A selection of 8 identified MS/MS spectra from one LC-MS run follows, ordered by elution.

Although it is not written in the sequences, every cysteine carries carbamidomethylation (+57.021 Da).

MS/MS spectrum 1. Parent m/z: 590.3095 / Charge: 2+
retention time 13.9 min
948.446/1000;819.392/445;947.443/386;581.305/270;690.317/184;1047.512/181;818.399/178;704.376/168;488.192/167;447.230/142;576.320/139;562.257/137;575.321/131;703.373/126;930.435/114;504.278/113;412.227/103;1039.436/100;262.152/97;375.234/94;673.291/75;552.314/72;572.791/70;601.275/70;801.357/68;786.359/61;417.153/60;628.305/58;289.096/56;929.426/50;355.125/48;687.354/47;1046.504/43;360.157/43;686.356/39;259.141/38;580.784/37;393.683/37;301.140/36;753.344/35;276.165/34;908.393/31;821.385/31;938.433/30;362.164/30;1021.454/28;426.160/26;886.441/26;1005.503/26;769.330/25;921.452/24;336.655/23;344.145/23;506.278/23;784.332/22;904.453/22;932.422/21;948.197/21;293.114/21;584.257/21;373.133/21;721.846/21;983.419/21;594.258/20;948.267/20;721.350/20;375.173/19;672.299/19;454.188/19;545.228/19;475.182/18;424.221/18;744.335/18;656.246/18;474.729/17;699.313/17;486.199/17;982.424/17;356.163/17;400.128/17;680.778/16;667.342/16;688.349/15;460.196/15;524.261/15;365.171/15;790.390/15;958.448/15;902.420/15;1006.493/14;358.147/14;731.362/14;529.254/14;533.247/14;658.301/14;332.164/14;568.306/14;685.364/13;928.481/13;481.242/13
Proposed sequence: QLDRDYITR, very likely, 90%
PTMs: none; Share of listed intensity explained: 11%; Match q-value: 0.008; Species: Myxococcus xanthus
Peak labels: 581.305 p-H2O++ | 412.227 y6++ | 552.314 y4 | 628.305 b5 | 259.141 y2-NH3 | 276.165 y2 | 886.441 b7-H2O | 1005.503 b8 | 921.452 y7-NH3 | 904.453 b7 | 667.342 y5
Likely co-fragmented peptide: MVEDQAELSR [z=2] - 262.152 y2 | 360.157 b3 | 375.234 y3 | 475.182 b4 | 504.278 y4 | 703.373 y6 | 818.399 y7 | 947.443 y8

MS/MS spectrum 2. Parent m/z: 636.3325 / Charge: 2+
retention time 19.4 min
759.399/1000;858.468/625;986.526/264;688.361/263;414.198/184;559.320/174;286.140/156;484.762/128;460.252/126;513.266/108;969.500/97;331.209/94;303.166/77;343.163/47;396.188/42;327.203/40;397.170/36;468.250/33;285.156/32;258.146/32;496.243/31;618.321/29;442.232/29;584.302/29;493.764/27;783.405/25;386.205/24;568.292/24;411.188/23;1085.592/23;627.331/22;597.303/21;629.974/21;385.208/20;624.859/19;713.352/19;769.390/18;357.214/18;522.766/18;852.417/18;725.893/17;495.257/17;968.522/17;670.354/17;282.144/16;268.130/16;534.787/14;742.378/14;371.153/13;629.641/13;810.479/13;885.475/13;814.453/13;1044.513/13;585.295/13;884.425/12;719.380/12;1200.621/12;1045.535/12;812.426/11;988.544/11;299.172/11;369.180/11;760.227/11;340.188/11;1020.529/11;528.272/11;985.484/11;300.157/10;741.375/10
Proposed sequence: ADVQVAEVEVGR, near certain, 99%
PTMs: none; Share of listed intensity explained: 86%; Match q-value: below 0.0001; Species: Myxococcus xanthus
Peak labels: 759.399 y7 | 858.468 y8 | 986.526 y9 | 688.361 y6 | 414.198 b4 | 559.320 y5 | 286.140 b3 | 484.762 y9-H2O++ | 460.252 y4 | 513.266 b5 | 969.500 y9-NH3 | 331.209 y3 | 343.163 int(DVQ) | 396.188 b4-H2O | 327.203 int(VQV) | 397.170 b4-NH3 | 258.146 a3 | 496.243 b5-NH3 | 442.232 int(DVQV) | 584.302 b6 | 493.764 y9++ | 386.205 a4 | 1085.592 y10 | 627.331 p-H2O++ | 385.208 int(VEVG) | 713.352 b7 | 495.257 b5-H2O | 968.522 y9-H2O | 670.354 y6-H2O | 282.144 int(VAE-H2O) | 268.130 b3-H2O | 534.787 y10-NH3++ | 742.378 y7-NH3 | 1200.621 y11 | 299.172 int(QVA) | 300.157 int(VAE)

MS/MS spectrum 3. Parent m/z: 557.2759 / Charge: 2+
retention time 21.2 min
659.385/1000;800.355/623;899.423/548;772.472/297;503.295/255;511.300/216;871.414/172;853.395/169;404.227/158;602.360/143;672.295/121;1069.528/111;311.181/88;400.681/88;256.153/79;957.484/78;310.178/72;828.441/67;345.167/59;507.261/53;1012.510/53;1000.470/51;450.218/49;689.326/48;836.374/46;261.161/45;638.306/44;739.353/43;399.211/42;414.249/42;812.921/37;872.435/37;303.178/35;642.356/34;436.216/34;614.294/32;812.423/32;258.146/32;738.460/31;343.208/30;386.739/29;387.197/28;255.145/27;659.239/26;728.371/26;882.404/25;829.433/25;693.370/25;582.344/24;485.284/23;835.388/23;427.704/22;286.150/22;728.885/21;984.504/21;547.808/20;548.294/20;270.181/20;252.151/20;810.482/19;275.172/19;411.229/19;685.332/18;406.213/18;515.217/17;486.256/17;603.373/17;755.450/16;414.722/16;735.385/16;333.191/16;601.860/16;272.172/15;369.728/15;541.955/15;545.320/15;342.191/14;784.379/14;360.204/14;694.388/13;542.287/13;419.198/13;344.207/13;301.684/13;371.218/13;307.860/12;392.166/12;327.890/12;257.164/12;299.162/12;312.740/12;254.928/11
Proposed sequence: LFNTMTMQK, very likely, 90%
PTMs: none; Share of listed intensity explained: 9%; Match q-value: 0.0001; Species: Myxococcus xanthus
Peak labels: 853.395 y7 | 507.261 y4 | 1000.470 y8 | 836.374 y7-NH3 | 261.161 b2 | 638.306 y5 | 739.353 y6 | 258.146 y2-NH3 | 835.388 y7-H2O | 275.172 y2 | 406.213 y3 | 257.164 y2-H2O

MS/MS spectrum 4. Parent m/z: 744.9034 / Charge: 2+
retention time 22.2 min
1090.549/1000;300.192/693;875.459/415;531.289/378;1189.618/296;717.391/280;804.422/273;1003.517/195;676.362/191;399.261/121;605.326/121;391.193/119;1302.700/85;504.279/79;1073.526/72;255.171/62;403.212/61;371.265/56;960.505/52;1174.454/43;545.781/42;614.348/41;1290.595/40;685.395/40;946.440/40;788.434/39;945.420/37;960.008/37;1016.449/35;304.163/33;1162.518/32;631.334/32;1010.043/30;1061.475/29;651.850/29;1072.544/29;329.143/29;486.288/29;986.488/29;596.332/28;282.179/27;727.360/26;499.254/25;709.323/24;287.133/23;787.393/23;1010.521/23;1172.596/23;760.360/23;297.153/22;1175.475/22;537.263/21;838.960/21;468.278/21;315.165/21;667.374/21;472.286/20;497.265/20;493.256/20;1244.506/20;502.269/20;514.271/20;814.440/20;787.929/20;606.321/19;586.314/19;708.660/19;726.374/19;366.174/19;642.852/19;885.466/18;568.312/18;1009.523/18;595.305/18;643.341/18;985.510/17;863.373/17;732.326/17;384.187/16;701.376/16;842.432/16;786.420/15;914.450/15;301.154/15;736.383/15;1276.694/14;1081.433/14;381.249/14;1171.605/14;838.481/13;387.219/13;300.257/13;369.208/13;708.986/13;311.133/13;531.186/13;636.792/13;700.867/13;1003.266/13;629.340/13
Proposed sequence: SVLVSQAQATLSER, near certain, 99%
PTMs: none; Share of listed intensity explained: 68%; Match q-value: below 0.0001; Species: Myxococcus xanthus
Peak labels: 1090.549 y10 | 300.192 b3 | 875.459 y8 | 1189.618 y11 | 804.422 y7 | 1003.517 y9 | 676.362 y6 | 399.261 b4 | 605.326 y5 | 391.193 y3 | 1302.700 y12 | 504.279 y4 | 1073.526 y10-NH3 | 371.265 a4 | 545.781 y10++ | 614.348 b6 | 685.395 b7 | 304.163 y2 | 651.850 y12++ | 1072.544 y10-H2O | 486.288 b5 | 986.488 y9-NH3 | 282.179 b3-H2O | 287.133 y2-NH3 | 787.393 y7-NH3 | 1172.596 y11-NH3 | 297.153 int(VSQ-H2O) | 537.263 y10-NH3++ | 468.278 b5-H2O | 315.165 int(VSQ) | 667.374 b7-H2O | 493.256 y9-H2O++ | 586.314 y11-H2O++ | 642.852 y12-H2O++ | 643.341 y12-NH3++ | 985.510 y9-H2O | 381.249 b4-H2O | 1171.605 y11-H2O

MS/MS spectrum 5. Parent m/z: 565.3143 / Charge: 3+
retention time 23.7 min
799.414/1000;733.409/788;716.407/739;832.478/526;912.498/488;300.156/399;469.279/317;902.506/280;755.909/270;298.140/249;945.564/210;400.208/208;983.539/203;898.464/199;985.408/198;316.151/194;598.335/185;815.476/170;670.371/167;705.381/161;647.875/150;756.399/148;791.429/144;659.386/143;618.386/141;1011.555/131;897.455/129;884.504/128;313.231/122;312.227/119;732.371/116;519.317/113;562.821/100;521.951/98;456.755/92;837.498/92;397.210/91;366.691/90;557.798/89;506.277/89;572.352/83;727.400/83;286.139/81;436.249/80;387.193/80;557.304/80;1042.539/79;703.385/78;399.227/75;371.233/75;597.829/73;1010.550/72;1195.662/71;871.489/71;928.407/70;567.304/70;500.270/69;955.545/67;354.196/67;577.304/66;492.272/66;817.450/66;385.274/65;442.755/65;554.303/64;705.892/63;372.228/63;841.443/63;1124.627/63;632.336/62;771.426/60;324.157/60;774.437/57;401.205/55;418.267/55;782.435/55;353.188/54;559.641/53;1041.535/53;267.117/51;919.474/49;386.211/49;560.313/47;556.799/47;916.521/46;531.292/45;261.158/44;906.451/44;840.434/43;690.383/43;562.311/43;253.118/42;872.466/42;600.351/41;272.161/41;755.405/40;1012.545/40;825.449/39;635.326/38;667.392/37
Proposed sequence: LATDVALIGHAYPPQK, very likely, 90%
PTMs: none; Share of listed intensity explained: 9%; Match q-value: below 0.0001; Species: Myxococcus xanthus
Peak labels: 469.279 y4 | 897.455 y8 | 703.385 y6 | 597.829 y11++ | 1010.550 y9 | 500.270 b5 | 372.228 y3 | 632.336 y5 | 401.205 b4 | 559.641 p-NH3+++ | 840.434 y7 | 562.311 y10++ | 755.405 y14++
Likely co-fragmented peptide: KYADVLTSSPEMSLR [z=3] - 506.277 y4 | 690.383 b6 | 732.371 y6 | 791.429 b7

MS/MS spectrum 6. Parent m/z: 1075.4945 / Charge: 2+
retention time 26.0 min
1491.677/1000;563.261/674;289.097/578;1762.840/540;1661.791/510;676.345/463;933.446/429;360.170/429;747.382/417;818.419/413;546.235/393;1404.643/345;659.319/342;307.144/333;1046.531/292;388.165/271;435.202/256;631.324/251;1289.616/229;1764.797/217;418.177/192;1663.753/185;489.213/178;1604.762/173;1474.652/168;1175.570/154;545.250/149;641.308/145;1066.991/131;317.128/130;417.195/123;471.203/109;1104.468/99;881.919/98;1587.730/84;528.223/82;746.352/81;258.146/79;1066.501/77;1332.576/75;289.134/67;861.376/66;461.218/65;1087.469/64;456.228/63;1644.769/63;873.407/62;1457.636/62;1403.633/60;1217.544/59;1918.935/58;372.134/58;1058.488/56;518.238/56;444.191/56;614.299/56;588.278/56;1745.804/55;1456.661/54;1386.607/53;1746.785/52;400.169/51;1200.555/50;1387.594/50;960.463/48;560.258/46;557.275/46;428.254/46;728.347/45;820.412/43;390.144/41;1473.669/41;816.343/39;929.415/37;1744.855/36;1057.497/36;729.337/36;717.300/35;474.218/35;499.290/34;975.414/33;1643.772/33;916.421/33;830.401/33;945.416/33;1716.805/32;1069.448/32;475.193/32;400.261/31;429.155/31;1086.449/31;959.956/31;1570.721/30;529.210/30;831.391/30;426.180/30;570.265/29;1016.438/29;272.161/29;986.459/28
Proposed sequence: ACGVTGLSDNELDAAIQQCK, near certain, 99%
PTMs: only the fixed ones; Share of listed intensity explained: 83%; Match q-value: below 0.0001; Species: Myxococcus xanthus
Peak labels: 1491.677 y13 | 563.261 y4 | 289.097 b3 | 1762.840 y16 | 1661.791 y15 | 676.345 y5 | 933.446 y8 | 360.170 a4 | 747.382 y6 | 818.419 y7 | 546.235 b6 | 1404.643 y12 | 659.319 b7 | 307.144 y2 | 1046.531 y9 | 388.165 b4 | 435.202 y3 | 631.324 a7 | 1289.616 y11 | 418.177 y3-NH3 | 489.213 b5 | 1604.762 y14 | 1474.652 b15 | 1175.570 y10 | 545.250 y4-H2O | 641.308 b7-H2O | 1066.991 p-NH3++ | 317.128 int(CGV) | 471.203 b5-H2O | 1104.468 b11 | 881.919 y16++ | 1587.730 b16 | 528.223 b6-H2O | 746.352 b8 | 258.146 int(GVT) | 1066.501 p-H2O++ | 1332.576 b13 | 289.134 y2-H2O | 861.376 b9 | 461.218 a5 | 1644.769 y15-NH3 | 873.407 y16-NH3++ | 1217.544 b12 | 1918.935 y18 | 518.238 a6 | 1745.804 y16-NH3 | 960.463 y18++ isotope | 728.347 b8-H2O | 1473.669 y13-H2O | 975.414 b10 | 1643.772 y15-H2O | 916.421 y8-NH3 | 1086.449 b11-H2O | 959.956 y18++ | 831.391 y15++ | 272.161 int(TGL)

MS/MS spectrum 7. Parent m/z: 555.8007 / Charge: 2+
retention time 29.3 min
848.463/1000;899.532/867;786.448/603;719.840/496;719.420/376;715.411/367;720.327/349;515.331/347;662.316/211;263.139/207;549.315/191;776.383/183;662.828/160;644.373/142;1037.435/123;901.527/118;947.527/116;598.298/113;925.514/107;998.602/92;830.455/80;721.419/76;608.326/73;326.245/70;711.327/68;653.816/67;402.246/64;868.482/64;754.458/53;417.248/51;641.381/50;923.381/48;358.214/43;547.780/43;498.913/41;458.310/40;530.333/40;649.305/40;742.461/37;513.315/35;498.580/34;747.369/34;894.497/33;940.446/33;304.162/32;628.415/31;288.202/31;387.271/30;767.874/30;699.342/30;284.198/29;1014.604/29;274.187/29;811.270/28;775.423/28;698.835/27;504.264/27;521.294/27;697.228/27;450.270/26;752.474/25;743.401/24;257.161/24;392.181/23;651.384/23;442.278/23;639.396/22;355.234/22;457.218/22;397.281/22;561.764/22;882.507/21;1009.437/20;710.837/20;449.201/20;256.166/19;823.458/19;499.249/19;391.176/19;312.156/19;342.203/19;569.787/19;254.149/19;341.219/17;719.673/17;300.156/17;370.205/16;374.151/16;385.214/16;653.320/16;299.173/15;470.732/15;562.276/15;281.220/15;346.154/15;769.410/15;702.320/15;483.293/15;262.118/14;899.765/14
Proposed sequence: YVEGIFNLR, near certain, 99%
PTMs: none; Share of listed intensity explained: 25%; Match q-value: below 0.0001; Species: Myxococcus xanthus
Peak labels: 848.463 y7 | 719.420 y6 | 263.139 b2 | 549.315 y4 | 947.527 y8 | 830.455 y7-H2O | 402.246 y3 | 288.202 y2 | 392.181 b3 | 449.201 b4 | 300.156 int(EGI)
Likely co-fragmented peptide: IVIAANLLRE [z=2] - 304.162 y2 | 326.245 b3 | 397.281 b4 | 417.248 y3 | 530.333 y4 | 644.373 y5 | 715.411 y6 | 786.448 y7 | 899.532 y8 | 998.602 y9

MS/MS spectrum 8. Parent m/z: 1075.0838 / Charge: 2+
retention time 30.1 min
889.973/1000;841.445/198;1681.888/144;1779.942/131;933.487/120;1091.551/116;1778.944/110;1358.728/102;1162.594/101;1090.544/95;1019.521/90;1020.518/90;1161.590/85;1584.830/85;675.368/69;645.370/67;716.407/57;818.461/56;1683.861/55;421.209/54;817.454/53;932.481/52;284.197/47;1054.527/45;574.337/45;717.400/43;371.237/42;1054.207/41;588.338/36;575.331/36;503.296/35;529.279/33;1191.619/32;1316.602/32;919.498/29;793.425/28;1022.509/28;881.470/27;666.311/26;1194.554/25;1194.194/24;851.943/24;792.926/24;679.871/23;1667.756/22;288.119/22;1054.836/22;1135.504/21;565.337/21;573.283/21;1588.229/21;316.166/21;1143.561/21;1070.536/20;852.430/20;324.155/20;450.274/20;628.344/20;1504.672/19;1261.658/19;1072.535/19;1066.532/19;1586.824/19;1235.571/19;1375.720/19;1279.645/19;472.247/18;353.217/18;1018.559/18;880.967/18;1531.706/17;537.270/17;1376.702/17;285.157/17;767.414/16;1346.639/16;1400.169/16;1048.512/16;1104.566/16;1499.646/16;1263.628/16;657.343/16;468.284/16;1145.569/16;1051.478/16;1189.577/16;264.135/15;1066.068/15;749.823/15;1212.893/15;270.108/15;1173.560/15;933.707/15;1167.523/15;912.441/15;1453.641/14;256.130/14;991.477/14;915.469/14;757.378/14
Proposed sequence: AVLSPPPEPATAVMISPTGSVK, very likely, 90%
PTMs: none; Share of listed intensity explained: 51%; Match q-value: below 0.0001; Species: Myxococcus xanthus
Peak labels: 889.973 y18++ | 841.445 y17++ | 1681.888 y17 | 1779.942 y18 isotope | 933.487 y19++ | 1778.944 y18 | 1358.728 y14 | 1584.830 y16 | 675.368 y7 | 421.209 int(PPPE) | 284.197 b3 | 588.338 y6 | 919.498 y9 | 793.425 y16++ isotope | 881.470 y18-NH3++ | 792.926 y16++ | 679.871 y14++ | 565.337 b6 | 324.155 int(PPE) | 450.274 b5-H2O | 353.217 b4-H2O | 1018.559 y10 | 880.967 y18-H2O++ | 468.284 b5 | 1066.068 p-H2O++ | 256.130 int(PTG)

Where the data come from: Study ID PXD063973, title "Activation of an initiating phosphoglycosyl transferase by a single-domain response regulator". The specimen is from Myxococcus xanthus DK 1622. Sample details: strain: DK1622 background; material: cells. Proteins were subjected to digestion with trypsin. Mass spectrometer Orbitrap Exploris 480, fragmentation HCD.